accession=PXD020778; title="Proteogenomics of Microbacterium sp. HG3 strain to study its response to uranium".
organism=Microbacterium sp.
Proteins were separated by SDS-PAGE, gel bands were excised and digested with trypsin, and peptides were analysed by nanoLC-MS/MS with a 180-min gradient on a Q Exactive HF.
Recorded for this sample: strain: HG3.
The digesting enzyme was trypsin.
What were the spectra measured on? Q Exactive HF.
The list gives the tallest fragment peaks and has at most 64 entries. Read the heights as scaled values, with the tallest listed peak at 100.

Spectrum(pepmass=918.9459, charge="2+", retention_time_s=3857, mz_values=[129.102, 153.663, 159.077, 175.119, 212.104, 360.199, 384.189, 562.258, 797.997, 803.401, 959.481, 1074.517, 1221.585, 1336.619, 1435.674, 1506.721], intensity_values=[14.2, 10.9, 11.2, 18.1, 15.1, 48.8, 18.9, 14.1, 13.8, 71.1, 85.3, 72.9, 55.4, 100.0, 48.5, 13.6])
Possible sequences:
#1 ASATAVDFDGVGALSDGQR (90%)
PTMs: none | Formula: C76H121N23O30 | Calculated monoisotopic mass: 1835.8650 Da | Share of listed intensity explained: 80% | Bonds covered: 10 of 18 | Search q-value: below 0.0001
Ions assigned: 159.077 = b2, 175.119 = y1, 212.104 = b3-H2O, 360.199 = y3, 384.189 = b5-H2O, 562.258 = y5, 803.401 = y8, 1074.517 = y11, 1221.585 = y12, 1336.619 = y13, 1435.674 = y14, 1506.721 = y15